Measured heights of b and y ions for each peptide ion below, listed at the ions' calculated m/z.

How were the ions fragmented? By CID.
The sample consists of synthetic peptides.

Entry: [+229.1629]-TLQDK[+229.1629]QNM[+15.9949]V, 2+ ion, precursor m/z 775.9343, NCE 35
[687.387,10000](b(4))  [864.481,5601](y(5))  [643.877,4399](b(7)^2+)  [717.395,2800](b(8)^2+)  [586.856,1801](b(6)^2+)  [572.361,1500](b(3))  [1107.567,900](y(7))  [331.218,800](b(1))  [444.302,700](b(2))  [979.508,700](y(6))
[1044.645,700](b(5))  [1220.651,600](y(8))  [522.826,500](b(5)^2+)  [1172.704,500](b(6))  [507.223,100](y(4))

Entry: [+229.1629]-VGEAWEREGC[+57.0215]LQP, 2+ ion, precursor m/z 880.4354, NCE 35
[822.904,10000](b(12)^2+)  [702.332,800](b(10)^2+)  [859.409,800](y(7))  [758.874,700](b(11)^2+)  [515.303,600](b(3))  [901.462,600](b(6))  [1245.568,600](y(10))  [772.419,500](b(5))  [1431.632,500](y(12))  [586.340,400](b(4))
[1174.531,300](y(9))  [329.239,200](b(1))  [593.806,200](b(8)^2+)  [988.452,200](y(8))  [1516.742,200](b(11))  [386.260,100](b(2))  [529.285,100](b(7)^2+)  [622.317,100](b(9)^2+)

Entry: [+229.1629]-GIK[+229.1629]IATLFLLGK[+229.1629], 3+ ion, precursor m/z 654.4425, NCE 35
[708.473,10000](b(9)^2+)  [433.297,6001](y(2))  [765.015,5898](b(10)^2+)  [578.397,5400](b(7)^2+)  [546.381,4299](y(3))  [521.855,2900](b(6)^2+)  [806.534,2000](y(5))  [376.276,1700](y(1))  [471.331,1500](b(5)^2+)  [793.526,1400](b(11)^2+)
[659.465,1200](y(4))  [435.812,1000](b(4)^2+)  [510.836,400](y(7)^2+)  [781.526,400](y(10)^2+)  [919.618,400](y(6))  [379.270,300](b(3)^2+)  [400.276,300](b(2))  [1020.665,300](y(7))  [460.313,200](y(6)^2+)  [838.068,200](y(11)^2+)
[1155.786,200](b(7))  [287.192,100](b(1))  [757.534,100](b(3))  [870.618,100](b(4))  [1091.703,100](y(8))  [1302.855,100](b(8))